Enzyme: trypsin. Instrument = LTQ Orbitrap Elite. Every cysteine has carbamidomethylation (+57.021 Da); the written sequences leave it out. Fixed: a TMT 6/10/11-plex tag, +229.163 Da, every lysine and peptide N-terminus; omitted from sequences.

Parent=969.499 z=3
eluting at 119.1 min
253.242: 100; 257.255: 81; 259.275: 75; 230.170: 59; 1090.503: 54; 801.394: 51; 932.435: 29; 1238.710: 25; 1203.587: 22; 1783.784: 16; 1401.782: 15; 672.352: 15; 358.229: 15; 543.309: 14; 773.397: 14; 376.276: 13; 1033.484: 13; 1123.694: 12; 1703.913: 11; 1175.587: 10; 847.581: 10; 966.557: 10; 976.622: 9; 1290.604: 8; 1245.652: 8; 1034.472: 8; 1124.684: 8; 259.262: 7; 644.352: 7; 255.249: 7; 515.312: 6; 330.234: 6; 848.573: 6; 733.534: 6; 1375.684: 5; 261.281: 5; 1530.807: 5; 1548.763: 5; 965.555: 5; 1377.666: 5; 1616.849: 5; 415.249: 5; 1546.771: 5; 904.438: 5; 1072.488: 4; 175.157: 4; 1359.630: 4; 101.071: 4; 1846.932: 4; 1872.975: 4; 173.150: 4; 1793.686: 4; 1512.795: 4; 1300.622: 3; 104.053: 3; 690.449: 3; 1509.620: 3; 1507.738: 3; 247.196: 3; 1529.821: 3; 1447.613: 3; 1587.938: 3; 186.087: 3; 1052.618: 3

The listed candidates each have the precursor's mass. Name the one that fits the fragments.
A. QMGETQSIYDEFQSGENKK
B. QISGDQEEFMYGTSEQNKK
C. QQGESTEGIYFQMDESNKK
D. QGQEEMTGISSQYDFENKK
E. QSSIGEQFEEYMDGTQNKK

Best fit: D
Matching b and y ions: 6 for A, 4 for B, 6 for C, 22 for D and 4 for E.

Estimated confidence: 99%
Labelled peaks:
376.276: y1
733.534: y2
847.581: y3
976.622: y4
1123.694: y5
1238.710: y6
1401.782: y7
1529.821: y8
1616.849: y9
1703.913: y10
358.229: b1
415.249: b2
543.309: b3
672.352: b4
801.394: b5
932.435: b6
1033.484: b7
1090.503: b8
1203.587: b9
1290.604: b10
1377.666: b11
1783.784: b14
1512.795: y8-NH3
1072.488: b8-H2O
1359.630: b11-H2O
330.234: a1
515.312: a3
773.397: a5
904.438: a6
1175.587: a9
186.087: int. GQ
101.071: Imm-Q
104.053: Imm-M
230.170: tag ion